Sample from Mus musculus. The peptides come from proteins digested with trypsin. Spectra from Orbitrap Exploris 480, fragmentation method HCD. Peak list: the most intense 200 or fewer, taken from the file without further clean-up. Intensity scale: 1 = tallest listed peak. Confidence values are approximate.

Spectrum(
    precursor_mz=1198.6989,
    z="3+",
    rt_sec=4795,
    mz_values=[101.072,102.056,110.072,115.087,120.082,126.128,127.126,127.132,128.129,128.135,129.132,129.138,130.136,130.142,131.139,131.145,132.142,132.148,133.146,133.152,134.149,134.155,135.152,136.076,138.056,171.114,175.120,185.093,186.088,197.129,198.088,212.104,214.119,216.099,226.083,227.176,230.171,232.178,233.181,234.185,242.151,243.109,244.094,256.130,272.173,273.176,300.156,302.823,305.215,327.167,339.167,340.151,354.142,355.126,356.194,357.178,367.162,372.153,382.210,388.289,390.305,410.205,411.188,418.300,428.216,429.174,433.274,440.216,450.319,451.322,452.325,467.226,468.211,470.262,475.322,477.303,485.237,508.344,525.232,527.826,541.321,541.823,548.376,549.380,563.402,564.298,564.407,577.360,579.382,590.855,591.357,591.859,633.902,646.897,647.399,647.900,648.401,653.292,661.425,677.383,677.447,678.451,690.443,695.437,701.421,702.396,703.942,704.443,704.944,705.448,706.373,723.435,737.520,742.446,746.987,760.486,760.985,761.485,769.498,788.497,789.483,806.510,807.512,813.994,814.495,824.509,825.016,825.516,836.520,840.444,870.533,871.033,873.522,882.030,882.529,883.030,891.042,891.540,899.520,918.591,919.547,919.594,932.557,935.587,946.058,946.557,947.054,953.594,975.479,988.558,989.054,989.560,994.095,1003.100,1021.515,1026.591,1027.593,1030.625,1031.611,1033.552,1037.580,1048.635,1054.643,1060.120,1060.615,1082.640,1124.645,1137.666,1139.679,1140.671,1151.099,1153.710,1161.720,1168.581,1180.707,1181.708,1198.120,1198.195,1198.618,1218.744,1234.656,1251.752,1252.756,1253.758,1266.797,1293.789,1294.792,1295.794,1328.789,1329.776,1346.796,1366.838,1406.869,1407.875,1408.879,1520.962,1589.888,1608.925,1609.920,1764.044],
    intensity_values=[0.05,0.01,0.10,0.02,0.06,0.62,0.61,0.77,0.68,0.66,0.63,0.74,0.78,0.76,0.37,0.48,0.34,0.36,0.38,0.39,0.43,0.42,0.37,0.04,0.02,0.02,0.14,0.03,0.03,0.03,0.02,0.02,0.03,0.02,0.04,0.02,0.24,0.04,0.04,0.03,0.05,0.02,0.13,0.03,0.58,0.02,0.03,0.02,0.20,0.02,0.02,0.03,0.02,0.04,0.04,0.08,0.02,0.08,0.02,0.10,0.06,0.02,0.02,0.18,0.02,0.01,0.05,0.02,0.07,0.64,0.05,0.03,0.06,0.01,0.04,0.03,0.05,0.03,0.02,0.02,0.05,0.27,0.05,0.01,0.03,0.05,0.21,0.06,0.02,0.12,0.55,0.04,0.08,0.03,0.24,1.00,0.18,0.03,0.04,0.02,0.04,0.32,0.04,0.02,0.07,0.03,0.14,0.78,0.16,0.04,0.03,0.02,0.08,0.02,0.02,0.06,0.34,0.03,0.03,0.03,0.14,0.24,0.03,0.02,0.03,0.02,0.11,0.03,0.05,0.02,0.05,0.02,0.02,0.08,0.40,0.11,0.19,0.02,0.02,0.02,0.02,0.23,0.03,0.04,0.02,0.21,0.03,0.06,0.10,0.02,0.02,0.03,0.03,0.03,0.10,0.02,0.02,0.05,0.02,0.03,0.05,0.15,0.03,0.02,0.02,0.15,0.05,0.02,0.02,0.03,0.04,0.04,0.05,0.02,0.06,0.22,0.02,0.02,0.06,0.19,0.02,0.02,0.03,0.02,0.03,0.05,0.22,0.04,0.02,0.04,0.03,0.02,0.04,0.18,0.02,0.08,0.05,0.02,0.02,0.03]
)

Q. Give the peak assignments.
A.
101.072 Q immonium
102.056 E immonium
126.128 reporter
127.126 reporter
127.132 reporter
128.129 reporter
128.135 reporter
129.132 reporter
129.138 reporter
130.136 reporter
130.142 reporter
131.139 reporter
131.145 reporter
132.142 reporter
132.148 reporter
133.146 reporter
133.152 reporter
134.149 reporter
134.155 reporter
135.152 reporter
171.114 int. GL
186.088 int. QG
216.099 int. QD-28
227.176 int. LL
242.151 int. LQ
243.109 int. QN
244.094 int. QD
300.156 int. GLE
305.215 tag ion
356.194 int. QIN
357.178 int. LQD
372.153 int. QDQ
428.216 int. EQGL
429.174 int. NEQG
451.322 y1
452.325 y1 13C
470.262 int. LLQD
477.303 b3^2+
485.237 int. LQDQ
541.823 b4^2+
564.407 y2
591.357 b5^2+
591.859 b5^2+ 13C
647.900 b6^2+
648.401 b6^2+ 13C
661.425 y3-17
678.451 y3
695.437 b7-18^2+
704.443 b7^2+
704.944 b7^2+ 13C
705.448 b7^2+ 13C2
737.520 b1
760.985 b8^2+
761.485 b8^2+ 13C
788.497 y4-18
789.483 y4-17
806.510 y4
807.512 y4 13C
825.016 b9^2+
825.516 b9^2+ 13C
873.522 b10-18^2+
882.529 b10^2+
883.030 b10^2+ 13C
919.594 y5
935.587 b3-18
946.557 b11^2+
947.054 b11^2+ 13C
953.594 b3
994.095 b12-18^2+
1003.100 b12^2+
1030.625 y6-18
1031.611 y6-17
1048.635 y6
1054.643 a4
1060.120 b13^2+
1060.615 b13^2+ 13C
1082.640 b4
1124.645 b14^2+
1153.710 a5
1161.720 y7
1181.708 b5
1218.744 y8
1266.797 a6
1294.792 b6
1295.794 b6 13C
1328.789 y9-18
1329.776 y9-17
1346.796 y9
1407.875 b7
1408.879 b7 13C
1520.962 b8
1589.888 y11
1764.044 b10

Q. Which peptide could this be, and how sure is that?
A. [TMTpro]-K[TMTpro]SEEVLLLQDQINEQGLEIQNLK[TMTpro] - high

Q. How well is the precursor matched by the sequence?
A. Expected m/z 1198.6905; deviation +7.0 ppm.

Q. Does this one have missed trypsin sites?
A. Cleavage did not occur after K1; the total is 1.

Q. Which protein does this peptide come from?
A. Golgb1 protein (Golgb1, B2RWW2), residues 1324 to 1346.